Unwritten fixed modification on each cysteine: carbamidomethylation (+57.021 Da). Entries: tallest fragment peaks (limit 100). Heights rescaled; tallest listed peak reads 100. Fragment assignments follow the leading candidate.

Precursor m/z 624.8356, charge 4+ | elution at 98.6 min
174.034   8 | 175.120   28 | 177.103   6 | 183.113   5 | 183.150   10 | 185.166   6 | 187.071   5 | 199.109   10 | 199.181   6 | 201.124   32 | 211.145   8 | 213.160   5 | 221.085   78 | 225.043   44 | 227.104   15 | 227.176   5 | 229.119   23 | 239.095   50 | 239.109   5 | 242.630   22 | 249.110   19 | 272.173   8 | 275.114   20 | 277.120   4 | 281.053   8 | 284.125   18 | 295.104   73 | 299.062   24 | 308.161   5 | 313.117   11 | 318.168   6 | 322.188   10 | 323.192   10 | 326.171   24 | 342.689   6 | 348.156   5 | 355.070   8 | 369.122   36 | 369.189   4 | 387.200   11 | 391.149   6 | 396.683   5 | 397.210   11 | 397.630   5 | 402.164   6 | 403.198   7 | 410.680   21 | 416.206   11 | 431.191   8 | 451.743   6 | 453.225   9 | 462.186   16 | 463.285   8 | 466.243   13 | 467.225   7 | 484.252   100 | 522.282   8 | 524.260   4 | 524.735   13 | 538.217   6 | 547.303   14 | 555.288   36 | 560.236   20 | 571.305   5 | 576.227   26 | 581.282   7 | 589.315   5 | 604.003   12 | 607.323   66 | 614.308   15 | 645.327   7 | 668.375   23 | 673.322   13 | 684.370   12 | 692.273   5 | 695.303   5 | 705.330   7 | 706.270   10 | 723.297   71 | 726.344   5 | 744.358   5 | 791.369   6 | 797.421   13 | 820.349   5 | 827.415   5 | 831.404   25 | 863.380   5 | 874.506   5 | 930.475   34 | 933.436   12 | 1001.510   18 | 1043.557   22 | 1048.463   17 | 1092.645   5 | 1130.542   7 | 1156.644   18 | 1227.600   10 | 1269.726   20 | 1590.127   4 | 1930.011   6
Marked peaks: [(175.12, "y1+"), (387.20, "y3+"), (484.25, "y4+"), (242.63, "y4++"), (555.29, "y5+"), (668.38, "y6+"), (797.42, "y7+"), (1001.51, "y9+"), (1130.54, "y10+"), (1227.60, "y11+"), (614.31, "y11++"), (684.37, "b7+"), (342.69, "b7++"), (831.40, "b8+"), (416.21, "b8++"), (930.48, "b9+"), (1043.56, "b10+"), (522.28, "b10++"), (1156.64, "b11+"), (1269.73, "b12+"), (369.19, "y3-H2O+"), (466.24, "y4-H2O+"), (467.23, "y4-NH3+"), (284.13, "b3-NH3+"), (397.21, "b4-NH3+"), (199.11, "b4-NH3++"), (1092.65, "b11-CH4SO+"), (431.19, "internal-PEGF"), (560.24, "internal-PEGFE"), (673.32, "internal-PEGFEL")]
Sequences that fit: {"KGDLNVGM[+15.9949]VLILPEGFELAPPDR": 0.99}
Formula: C112H182N28O34S; Monoisotopic mass: 2495.3094 Da; Intensity explained: 35%; Protein's organism: Chlamydomonas reinhardtii; Precursor neutral mass: 2495.313 Da

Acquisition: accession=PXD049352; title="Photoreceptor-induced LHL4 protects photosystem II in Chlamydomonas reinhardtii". Sampled organism(s): Chlamydomonas reinhardtii. For digestion, trypsin was used. Instrument of acquisition: Orbitrap Exploris 480.